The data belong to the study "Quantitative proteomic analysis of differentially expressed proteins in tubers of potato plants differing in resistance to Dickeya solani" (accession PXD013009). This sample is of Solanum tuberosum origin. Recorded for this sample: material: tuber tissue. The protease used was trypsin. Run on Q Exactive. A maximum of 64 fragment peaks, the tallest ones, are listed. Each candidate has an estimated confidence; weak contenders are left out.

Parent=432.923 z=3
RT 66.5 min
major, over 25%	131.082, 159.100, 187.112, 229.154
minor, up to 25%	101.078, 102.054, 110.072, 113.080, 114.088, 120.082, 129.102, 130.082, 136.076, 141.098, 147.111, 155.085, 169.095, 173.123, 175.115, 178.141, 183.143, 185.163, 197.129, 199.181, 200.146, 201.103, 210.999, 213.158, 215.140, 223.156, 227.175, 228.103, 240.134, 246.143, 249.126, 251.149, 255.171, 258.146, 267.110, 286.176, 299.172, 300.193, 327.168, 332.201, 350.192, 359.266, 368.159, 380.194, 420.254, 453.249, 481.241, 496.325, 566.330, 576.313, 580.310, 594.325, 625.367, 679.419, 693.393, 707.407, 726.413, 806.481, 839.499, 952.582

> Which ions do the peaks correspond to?
102.054 (Imm-E), 110.072 (Imm-H), 129.102 (y1-H2O), 131.082 (a2), 147.111 (y1), 229.154 (y2-NH3), 240.134 (ASV-H2O internal), 258.146 (ASV internal), 300.193 (SVL internal), 327.168 (b4-H2O), 359.266 (y3), 368.159 (TEH internal), 380.194 (EHL internal), 420.254 (y7^2+), 481.241 (LTEH internal), 496.325 (y4), 625.367 (y5), 726.413 (y6), 839.499 (y7), 952.582 (y8)

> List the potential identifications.
SASVLLTEHLVK
Certainty: 99%